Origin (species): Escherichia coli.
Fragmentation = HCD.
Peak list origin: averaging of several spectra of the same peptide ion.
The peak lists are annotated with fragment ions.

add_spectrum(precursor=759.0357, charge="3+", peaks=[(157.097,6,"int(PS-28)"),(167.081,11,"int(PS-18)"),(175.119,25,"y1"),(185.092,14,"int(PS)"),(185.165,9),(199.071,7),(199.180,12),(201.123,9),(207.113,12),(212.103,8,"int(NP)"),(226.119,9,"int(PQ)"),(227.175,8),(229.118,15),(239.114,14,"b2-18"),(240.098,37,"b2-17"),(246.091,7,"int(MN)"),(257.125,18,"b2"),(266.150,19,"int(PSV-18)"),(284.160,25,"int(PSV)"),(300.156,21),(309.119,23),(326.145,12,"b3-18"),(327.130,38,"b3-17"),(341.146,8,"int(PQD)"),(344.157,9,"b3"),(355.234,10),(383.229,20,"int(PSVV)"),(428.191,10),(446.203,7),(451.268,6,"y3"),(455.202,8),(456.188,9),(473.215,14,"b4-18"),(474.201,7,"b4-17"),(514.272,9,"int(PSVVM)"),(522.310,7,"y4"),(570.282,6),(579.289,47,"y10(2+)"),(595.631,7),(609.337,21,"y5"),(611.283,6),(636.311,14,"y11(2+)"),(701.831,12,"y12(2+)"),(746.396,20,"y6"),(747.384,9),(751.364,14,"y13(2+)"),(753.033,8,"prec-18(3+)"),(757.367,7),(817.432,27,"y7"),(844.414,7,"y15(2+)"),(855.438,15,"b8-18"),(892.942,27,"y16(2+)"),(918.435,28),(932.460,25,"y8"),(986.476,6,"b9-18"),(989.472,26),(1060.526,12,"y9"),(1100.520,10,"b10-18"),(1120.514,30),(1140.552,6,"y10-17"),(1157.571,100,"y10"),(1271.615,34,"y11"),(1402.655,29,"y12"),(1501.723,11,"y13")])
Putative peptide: QQSFPSVVMNPQDAHSAYIR (confidence 0.99)
Mods: none; Formula: C99H151N29O31S; Backbone bonds with an ion: 16 of 19; Protein's organism: Escherichia coli; Stretches of unproven order: S6-V7, Y18-I19